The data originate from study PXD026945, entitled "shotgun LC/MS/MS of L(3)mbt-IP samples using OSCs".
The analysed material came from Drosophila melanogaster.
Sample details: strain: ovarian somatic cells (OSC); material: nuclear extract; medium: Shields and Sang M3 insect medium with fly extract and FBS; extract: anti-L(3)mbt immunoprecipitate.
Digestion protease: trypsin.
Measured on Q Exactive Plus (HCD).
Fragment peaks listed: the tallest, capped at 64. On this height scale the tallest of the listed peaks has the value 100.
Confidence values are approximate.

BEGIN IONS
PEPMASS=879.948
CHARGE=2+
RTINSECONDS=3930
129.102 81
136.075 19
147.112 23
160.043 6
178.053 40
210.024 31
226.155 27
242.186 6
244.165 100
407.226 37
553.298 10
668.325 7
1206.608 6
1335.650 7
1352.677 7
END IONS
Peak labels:
y1 147.112
y2 244.165
y3 407.226
y10 1206.608
y11 1335.650
b5 553.298
b6 668.325
b12 1352.677
y1-H2O 129.102
y2-H2O 226.155
internal IK 242.186
imm. Y 136.075
Rank 1: [Gln->pyro-Glu]-QAIKEDSQQEIVYPK
How sure: 90%
Calculated mass: 1757.8836 Da
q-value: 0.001
Species: Drosophila melanogaster
Order not shown by the fragments: Q1-K4, S7-V12